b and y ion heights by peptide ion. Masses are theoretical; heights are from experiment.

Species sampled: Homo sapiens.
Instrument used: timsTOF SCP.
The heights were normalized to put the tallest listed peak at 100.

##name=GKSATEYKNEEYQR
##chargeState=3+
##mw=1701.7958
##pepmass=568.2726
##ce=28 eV
#MZ	RA	label
344.193	49	b4
466.241	35	y3
483.736	86	y7++
565.267	100	y8++
595.283	66	y4
629.789	92	y9++
680.312	67	y10++
715.831	93	y11++
724.326	53	y5
759.347	77	y12++
838.369	88	y6
966.464	22	y7
1129.527	65	y8
END

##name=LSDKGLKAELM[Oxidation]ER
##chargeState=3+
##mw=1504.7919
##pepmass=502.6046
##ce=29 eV
#MZ	RA	label
226.102	25	y3++
282.644	58	y4++
304.162	15	y2
444.245	57	b4
446.731	31	y7++
451.197	6	y3
471.766	50	b9++
501.267	54	b5
503.273	68	y8++
528.308	6	b10++
531.784	36	y9++
564.281	34	y4
595.832	39	y10++
601.826	31	b11++
614.351	40	b6
653.345	33	y11++
693.324	60	y5
696.861	100	y12++
764.361	58	y6
813.483	15	b8
892.456	48	y7
942.525	51	b9
1005.540	26	y8
END

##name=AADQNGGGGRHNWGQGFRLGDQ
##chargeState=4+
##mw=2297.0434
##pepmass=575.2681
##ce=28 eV
#MZ	RA	label
262.103	43	y2
319.125	45	y3
386.167	20	b4
460.733	60	y8++
568.253	52	b12++
582.283	55	y10++
588.310	100	y5
689.803	54	b14++
707.834	41	y12++
735.378	57	y6
792.400	91	y7
814.395	85	y14++
842.906	76	y15++
871.417	35	y16++
899.928	66	y17++
920.458	67	y8
956.949	77	y18++
977.480	40	y9
END

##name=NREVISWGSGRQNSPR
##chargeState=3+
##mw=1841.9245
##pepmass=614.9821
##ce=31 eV
#MZ	RA	label
271.151	67	b2
272.172	41	y2
400.194	52	b3
443.233	52	b7++
473.247	50	y4
479.744	65	y9++
499.262	70	b4
515.259	69	b9++
601.305	21	y5
612.346	32	b5
616.300	100	y11++
672.842	87	y12++
699.378	57	b6
742.871	66	b13++
786.387	51	b14++
786.898	64	y14++
814.428	22	y7
885.458	44	b7
942.479	35	b8
END

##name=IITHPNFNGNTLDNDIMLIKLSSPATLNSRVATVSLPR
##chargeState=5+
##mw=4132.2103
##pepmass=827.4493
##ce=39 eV
#MZ	RA	label
328.223	63	b3
412.227	39	b7++
465.282	91	b4
469.248	82	b8++
497.759	90	b9++
554.780	64	b10++
600.346	55	y11++
605.304	55	b11++
656.888	73	y12++
676.378	92	b6
707.412	100	y13++
742.931	45	y14++
743.441	58	y7
791.457	62	y15++
823.446	54	b7
834.973	67	y16++
878.489	65	y17++
935.031	70	y18++
937.489	22	b8
994.510	19	b9
999.079	65	y19++
1108.553	41	b10
END

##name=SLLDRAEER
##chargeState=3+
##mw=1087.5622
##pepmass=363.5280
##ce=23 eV
#MZ	RA	label
304.162	55	y2
330.675	49	y5++
433.204	5	y3
444.730	100	y7++
501.272	34	y8++
504.241	21	y4
END

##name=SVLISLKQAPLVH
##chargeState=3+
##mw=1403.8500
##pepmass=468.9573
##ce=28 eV
#MZ	RA	label
255.145	43	y2
300.192	40	b3
368.229	20	y3
371.247	31	b7++
396.740	25	y7++
465.282	100	y4
496.798	41	y9++
519.321	40	b10++
536.319	52	y5
553.340	41	y10++
609.882	31	y11++
664.378	26	y6
741.487	43	b7
792.473	59	y7
992.589	20	y9
END

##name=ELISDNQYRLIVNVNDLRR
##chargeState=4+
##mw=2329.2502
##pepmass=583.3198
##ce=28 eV
#MZ	RA	label
243.134	62	b2
444.304	53	y3
493.281	100	y8++
549.823	52	y9++
606.365	98	y10++
673.359	22	b11++
673.374	46	y5
886.485	53	y7
END

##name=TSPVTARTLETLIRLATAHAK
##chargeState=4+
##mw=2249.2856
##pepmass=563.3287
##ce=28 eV
#MZ	RA	label
218.150	60	y2
426.246	59	y4
597.870	63	y11++
662.391	52	y12++
711.415	100	y7
END